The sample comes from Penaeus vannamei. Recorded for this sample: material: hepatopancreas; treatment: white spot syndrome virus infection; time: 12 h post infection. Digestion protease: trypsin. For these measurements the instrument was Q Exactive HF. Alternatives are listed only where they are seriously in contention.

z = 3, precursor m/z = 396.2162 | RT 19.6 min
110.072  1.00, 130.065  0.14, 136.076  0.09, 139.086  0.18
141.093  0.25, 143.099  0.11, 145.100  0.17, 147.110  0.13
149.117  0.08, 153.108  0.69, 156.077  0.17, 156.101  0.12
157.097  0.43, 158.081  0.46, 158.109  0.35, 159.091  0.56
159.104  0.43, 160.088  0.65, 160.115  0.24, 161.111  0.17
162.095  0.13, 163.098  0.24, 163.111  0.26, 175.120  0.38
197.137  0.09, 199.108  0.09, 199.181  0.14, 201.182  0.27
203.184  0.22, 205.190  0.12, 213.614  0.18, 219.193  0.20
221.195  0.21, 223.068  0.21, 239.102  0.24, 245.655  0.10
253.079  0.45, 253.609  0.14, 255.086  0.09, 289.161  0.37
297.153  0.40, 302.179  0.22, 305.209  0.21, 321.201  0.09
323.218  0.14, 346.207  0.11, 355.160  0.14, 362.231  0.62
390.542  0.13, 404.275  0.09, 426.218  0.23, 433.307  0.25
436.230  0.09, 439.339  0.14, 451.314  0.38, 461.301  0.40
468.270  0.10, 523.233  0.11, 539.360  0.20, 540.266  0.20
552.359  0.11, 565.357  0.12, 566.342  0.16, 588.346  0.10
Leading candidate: (+304.21)-GVWNHGGR
Reliability: very strong, 99%
Formula: C45[13C]7H79N18[15N]O13
Intensity explained: 30%
Backbone bonds with an ion: 6 of 7
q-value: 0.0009
Protein: Zinc finger protein (C7M84_018496, A0A423SHB6)
Taxon: Penaeus vannamei
Order not shown by the fragments: none
Interpreted peaks:
110.072  1.00 <imm(H)>, 130.065  0.14 <?>, 136.076  0.09 <?>, 139.086  0.18 <?>
141.093  0.25 <?>, 143.099  0.11 <?>, 145.100  0.17 <?>, 147.110  0.13 <?>
149.117  0.08 <?>, 153.108  0.69 <?>, 156.077  0.17 <?>, 156.101  0.12 <?>
157.097  0.43 <?>, 158.081  0.46 <?>, 158.109  0.35 <?>, 159.091  0.56 <imm(W)>
159.104  0.43 <?>, 160.088  0.65 <?>, 160.115  0.24 <?>, 161.111  0.17 <?>
162.095  0.13 <?>, 163.098  0.24 <?>, 163.111  0.26 <?>, 175.120  0.38 <y1>
197.137  0.09 <?>, 199.108  0.09 <?>, 199.181  0.14 <?>, 201.182  0.27 <?>
203.184  0.22 <?>, 205.190  0.12 <?>, 213.614  0.18 <y4(2+)>, 219.193  0.20 <?>
221.195  0.21 <?>, 223.068  0.21 <?>, 239.102  0.24 <?>, 245.655  0.10 <?>
253.079  0.45 <?>, 253.609  0.14 <?>, 255.086  0.09 <?>, 289.161  0.37 <y3>
297.153  0.40 <?>, 302.179  0.22 <?>, 305.209  0.21 <?>, 321.201  0.09 <?>
323.218  0.14 <?>, 346.207  0.11 <?>, 355.160  0.14 <y6-NH3(2+)>, 362.231  0.62 <b1>
390.542  0.13 <prec-NH3(3+)>, 404.275  0.09 <?>, 426.218  0.23 <y4>, 433.307  0.25 <a2>
436.230  0.09 <?>, 439.339  0.14 <?>, 451.314  0.38 <?>, 461.301  0.40 <b2>
468.270  0.10 <?>, 523.233  0.11 <y5-NH3>, 539.360  0.20 <?>, 540.266  0.20 <y5>
552.359  0.11 <?>, 565.357  0.12 <?>, 566.342  0.16 <?>, 588.346  0.10 <?>